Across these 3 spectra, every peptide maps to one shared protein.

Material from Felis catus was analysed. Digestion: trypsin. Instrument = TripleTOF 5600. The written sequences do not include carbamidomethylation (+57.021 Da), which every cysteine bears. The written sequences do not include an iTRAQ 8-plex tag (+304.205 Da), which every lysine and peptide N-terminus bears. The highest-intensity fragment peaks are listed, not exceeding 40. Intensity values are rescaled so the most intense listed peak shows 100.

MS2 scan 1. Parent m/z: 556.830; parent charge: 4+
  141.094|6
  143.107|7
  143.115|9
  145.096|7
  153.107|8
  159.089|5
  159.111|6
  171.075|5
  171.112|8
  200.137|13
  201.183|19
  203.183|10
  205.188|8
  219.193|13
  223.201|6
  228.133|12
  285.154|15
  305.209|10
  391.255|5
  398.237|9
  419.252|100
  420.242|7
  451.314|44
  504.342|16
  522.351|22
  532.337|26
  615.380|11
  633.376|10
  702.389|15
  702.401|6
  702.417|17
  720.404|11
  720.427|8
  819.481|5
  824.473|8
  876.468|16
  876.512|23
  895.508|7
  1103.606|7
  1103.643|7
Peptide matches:
#1 NLTSVGLNLIASGGTAK (confidence 99%)
Fragment matches:
mz,ion
143.115,internal GL-CO
171.112,internal GL
200.137,internal LN-CO
228.133,internal LN
285.154,internal GLN
305.209,intact tag
391.255,a1
398.237,internal GLNL
419.252,b1
451.314,y1
504.342,a2
522.351,y2
532.337,b2
615.380,b3-H2O
633.376,b3
702.401,b4-H2O
819.481,b5
824.473,y6
876.512,b6
895.508,y7

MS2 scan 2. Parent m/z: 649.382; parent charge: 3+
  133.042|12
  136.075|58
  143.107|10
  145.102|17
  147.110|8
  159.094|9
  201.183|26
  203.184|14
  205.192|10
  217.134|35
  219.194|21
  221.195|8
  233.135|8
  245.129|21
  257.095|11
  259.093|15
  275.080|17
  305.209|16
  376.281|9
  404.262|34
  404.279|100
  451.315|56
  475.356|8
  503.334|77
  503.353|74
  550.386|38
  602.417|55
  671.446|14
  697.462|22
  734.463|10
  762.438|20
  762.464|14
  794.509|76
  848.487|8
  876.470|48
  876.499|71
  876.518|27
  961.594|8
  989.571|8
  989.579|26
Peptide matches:
#1 VVVCNLYPFVK (confidence 99%)
Fragment matches:
mz,ion
133.042,immonium C(cam)
136.075,immonium Y
217.134,internal PF-CO
245.129,internal PF
275.080,internal CN
376.281,a1
404.279,b1
451.315,y1
475.356,a2
503.353,b2
550.386,y2
602.417,b3
697.462,y3
762.438,b4
794.509,y4
876.499,b5
989.579,b6

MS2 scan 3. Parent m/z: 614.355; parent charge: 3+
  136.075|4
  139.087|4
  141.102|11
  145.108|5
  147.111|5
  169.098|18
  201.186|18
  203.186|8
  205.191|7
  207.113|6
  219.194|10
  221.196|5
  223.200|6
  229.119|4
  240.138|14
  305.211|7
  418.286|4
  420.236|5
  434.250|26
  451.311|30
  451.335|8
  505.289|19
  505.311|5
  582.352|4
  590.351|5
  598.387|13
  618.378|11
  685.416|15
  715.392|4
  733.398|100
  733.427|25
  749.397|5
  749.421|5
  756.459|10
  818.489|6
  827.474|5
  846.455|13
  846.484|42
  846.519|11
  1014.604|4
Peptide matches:
#1 EALDLPAAASFK (confidence 99%)
Fragment matches:
mz,ion
141.102,internal PA-CO
169.098,internal PA
229.119,internal LD
305.211,intact tag
434.250,b1
451.311,y1
505.289,b2
598.387,y2
618.378,b3
685.416,y3
715.392,b4-H2O
733.398,b4
756.459,y4
818.489,a5
846.484,b5

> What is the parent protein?
Bifunctional purine biosynthesis protein ATIC (ATIC, A0ABI7ZRX7).

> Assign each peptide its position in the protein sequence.
NLTSVGLNLIASGGTAK (23-39), VVVCNLYPFVK (98-108), EALDLPAAASFK (255-266).

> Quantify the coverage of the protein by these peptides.
Sequence coverage is 7% (40 of 592 residues).